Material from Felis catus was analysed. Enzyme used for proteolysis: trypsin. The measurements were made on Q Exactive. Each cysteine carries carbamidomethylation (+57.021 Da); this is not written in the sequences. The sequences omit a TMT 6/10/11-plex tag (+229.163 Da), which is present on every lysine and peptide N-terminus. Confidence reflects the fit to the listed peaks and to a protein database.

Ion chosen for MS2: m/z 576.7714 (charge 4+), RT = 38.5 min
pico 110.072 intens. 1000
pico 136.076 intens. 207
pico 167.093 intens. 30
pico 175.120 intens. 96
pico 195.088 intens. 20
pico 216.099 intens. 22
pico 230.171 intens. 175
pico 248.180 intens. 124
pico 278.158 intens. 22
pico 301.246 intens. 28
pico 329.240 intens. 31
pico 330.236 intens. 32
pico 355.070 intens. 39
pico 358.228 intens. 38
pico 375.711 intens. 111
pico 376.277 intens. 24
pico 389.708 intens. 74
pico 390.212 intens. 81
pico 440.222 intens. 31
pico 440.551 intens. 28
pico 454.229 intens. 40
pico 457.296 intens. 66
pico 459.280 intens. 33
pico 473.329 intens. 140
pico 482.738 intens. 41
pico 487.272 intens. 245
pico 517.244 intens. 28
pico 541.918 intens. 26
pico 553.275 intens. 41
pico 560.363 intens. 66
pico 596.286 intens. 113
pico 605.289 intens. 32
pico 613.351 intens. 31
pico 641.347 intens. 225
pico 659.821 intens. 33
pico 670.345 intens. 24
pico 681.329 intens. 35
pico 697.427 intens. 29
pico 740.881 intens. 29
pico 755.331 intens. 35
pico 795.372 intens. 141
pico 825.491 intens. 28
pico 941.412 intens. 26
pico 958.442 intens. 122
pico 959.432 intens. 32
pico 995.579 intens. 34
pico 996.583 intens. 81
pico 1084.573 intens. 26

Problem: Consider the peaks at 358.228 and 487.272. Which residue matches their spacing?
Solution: The peaks are 129.044 apart, matching glutamate (E) with residue mass 129.043.

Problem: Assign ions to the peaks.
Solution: 175.120 = y1 | 390.212 = y3 | 553.275 = y4 | 681.329 = y5 | 795.372 = y6 | 958.442 = y7 | 358.228 = b2 | 487.272 = b3 | 641.347 = b5 | 389.708 = b6++ | 454.229 = b7++ | 482.738 = b8++ | 605.289 = b11++ | 541.918 = b14+++ | 941.412 = y7-NH3 | 755.331 = y13-NH3++ | 517.244 = b9-H2O++ | 596.286 = b11-H2O++ | 330.236 = a2 | 459.280 = a3 | 613.351 = a5 | 167.093 = int GH-CO | 195.088 = int GH | 216.099 = int SQ | 110.072 = Imm-H | 136.076 = Imm-Y | 230.171 = cleaved tag

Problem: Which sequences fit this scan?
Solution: GAEPGHEGSTGHYNQYSQR (prob. 99%)

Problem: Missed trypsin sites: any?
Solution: None were missed.

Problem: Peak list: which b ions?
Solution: b2, b3, b5, b6, b7, b8, b11 and b14.

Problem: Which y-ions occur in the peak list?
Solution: y1, y3, y4, y5, y6 and y7.